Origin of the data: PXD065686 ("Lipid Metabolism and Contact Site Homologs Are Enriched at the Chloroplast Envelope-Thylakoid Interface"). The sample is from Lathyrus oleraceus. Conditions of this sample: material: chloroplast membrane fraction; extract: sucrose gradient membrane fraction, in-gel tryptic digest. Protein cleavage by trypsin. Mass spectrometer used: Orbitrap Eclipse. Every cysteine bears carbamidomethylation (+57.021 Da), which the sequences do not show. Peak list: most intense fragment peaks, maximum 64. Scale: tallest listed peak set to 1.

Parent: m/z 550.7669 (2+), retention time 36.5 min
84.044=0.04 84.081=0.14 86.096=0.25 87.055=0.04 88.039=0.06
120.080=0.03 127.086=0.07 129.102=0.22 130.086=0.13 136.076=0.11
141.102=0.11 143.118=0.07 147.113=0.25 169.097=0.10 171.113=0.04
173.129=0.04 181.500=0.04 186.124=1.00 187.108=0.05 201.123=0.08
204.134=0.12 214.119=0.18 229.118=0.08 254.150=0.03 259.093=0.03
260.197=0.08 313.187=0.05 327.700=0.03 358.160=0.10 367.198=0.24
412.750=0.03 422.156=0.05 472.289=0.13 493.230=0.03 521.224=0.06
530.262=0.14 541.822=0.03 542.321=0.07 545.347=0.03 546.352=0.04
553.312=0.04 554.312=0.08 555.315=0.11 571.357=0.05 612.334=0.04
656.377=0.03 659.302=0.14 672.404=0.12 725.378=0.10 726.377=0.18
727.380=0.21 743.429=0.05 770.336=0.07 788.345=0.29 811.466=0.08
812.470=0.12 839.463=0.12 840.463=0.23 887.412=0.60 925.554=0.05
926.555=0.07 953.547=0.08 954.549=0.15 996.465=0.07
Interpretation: NVVEEYYGK
Confidence: firm
Molecular formula: C50H73N11O17; Theoretical neutral mass: 1099.5186 Da; Error: +0.6 ppm; Matched intensity: 56%; Residues the ladder does not order: N1-V2
Peak assignments: imm(E-H2O) (84.044) | imm(K-NH3) (84.081) | a1 (87.055) | y1-H2O (129.102) | y1-NH3 (130.086) | imm(Y) (136.076) | y1 (147.113) | a2 (186.124) | y2-NH3 (187.108) | int(VE-CO) (201.123) | y2 (204.134) | b2 (214.119) | int(VE) (229.118) | int(EE) (259.093) | b3 (313.187) | int(VEE) (358.160) | y3 (367.198) | int(EEY) (422.156) | int(VEEY) (521.224) | y4 (530.262) | y5 (659.302) | y6-H2O (770.336) | y6 (788.345) | y7 (887.412)